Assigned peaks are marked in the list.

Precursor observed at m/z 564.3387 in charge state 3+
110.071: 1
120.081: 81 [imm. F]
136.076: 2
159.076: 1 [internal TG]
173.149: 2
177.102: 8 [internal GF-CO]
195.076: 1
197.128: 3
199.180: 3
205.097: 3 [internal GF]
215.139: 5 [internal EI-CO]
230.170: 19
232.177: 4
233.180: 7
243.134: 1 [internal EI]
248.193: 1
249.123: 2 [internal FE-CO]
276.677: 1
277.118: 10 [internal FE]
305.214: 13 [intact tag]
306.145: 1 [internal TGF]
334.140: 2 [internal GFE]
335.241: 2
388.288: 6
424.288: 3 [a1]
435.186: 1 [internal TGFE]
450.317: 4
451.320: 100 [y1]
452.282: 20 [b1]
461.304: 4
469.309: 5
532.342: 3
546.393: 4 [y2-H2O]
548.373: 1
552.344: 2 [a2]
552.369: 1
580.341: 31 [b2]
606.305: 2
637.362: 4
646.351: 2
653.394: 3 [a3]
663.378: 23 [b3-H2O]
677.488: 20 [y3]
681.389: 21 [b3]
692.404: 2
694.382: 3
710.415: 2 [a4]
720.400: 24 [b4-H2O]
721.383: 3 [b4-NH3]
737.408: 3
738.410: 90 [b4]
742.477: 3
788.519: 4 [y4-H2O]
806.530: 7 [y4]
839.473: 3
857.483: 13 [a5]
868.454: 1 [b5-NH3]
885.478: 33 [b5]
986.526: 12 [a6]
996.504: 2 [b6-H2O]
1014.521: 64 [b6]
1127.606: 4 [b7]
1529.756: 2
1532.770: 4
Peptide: [+304.2071]-FQTGFEILK[+304.2071] [near certain]
Mods: a TMTpro tag on the N-terminus and a TMTpro tag on K9
Backbone bonds with an ion: 8 of 8
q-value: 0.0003
Protein: Zinc finger ZZ-type and EF-hand domain containing 1 (Zzef1, D3ZG78)
Residues: 2806-2814
Taxon: Rattus norvegicus
Precursor neutral mass: 1689.994 Da

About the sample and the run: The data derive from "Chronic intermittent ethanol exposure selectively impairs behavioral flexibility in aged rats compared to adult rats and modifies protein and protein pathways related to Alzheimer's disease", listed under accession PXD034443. The sample is from Rattus norvegicus. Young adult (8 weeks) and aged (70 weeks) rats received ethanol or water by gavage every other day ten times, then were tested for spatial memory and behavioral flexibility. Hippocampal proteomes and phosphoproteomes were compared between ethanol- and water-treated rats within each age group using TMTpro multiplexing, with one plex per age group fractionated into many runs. Cleaved with trypsin. Which instrument? Q Exactive HF.